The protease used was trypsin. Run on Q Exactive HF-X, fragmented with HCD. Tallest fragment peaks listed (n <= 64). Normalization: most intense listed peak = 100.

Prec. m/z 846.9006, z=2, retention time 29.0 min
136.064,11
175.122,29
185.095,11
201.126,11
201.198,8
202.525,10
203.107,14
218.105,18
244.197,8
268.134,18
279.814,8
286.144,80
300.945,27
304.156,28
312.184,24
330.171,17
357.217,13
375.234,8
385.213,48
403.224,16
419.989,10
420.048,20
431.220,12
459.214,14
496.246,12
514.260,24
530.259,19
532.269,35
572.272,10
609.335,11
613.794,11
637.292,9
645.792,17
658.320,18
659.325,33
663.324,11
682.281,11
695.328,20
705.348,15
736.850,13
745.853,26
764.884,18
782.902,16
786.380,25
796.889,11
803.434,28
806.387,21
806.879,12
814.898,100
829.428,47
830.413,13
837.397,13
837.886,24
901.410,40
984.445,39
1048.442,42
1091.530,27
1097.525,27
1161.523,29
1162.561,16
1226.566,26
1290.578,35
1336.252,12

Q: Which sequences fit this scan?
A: TTTVEIM(+15.99)DQQAM(+15.99)HR
ID confidence: 99%

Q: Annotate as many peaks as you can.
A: [(175.122, "y(1)+"), (185.095, "b(2)-H2O+"), (201.126, "internal TV"), (203.107, "b(2)+"), (286.144, "b(3)-H2O+"), (304.156, "b(3)+"), (312.184, "y(2)+"), (330.171, "internal TVE"), (385.213, "b(4)-H2O+"), (403.224, "b(4)+"), (431.220, "internal TTVE"), (514.260, "b(5)-H2O+"), (530.259, "y(4)+"), (532.269, "b(5)+"), (613.794, "y(10)-CH4SO++"), (645.792, "y(10)++"), (658.320, "y(5)+"), (663.324, "y(11)-CH4SO++"), (695.328, "y(11)++"), (736.850, "y(12)-H2O++"), (745.853, "y(12)++"), (786.380, "y(6)+"), (814.898, "precursor-CH4SO++"), (901.410, "y(7)+"), (984.445, "y(8)-CH4SO+"), (1048.442, "y(8)+"), (1161.523, "y(9)+"), (1290.578, "y(10)+")]